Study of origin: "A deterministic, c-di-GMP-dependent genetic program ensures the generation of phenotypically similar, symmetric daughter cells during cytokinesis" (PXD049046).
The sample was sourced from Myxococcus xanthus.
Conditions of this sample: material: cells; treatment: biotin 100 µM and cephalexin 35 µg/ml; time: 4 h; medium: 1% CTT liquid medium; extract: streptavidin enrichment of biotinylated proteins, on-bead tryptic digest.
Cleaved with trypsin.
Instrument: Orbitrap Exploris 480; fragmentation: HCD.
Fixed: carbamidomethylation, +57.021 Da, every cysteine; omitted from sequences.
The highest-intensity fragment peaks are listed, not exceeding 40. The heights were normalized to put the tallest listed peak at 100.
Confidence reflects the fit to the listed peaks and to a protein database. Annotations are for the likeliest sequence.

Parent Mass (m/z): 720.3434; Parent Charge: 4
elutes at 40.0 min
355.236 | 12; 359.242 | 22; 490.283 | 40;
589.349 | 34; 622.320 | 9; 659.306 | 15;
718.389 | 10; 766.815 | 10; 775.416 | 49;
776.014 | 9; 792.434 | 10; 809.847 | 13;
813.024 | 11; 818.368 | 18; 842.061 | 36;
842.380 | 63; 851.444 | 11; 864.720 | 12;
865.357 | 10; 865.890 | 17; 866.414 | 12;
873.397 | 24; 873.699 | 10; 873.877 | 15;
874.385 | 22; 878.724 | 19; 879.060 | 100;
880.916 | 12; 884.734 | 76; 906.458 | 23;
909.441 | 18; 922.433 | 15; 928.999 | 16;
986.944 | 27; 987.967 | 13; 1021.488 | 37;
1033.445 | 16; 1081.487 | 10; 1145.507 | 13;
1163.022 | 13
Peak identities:
359.242	y3
490.283	y4
589.349	y5
718.389	y6
775.416	y7
906.458	y8
1021.488	y9
1163.022	y21++
355.236	b3
Suggested sequence: LIQAQSTAAMLTTFNEVDMGEVMALR with a potassium ion in place of a proton (+37.956 Da) (unlocalised)
Reliability: 40%
Competing matches: anything else - 60%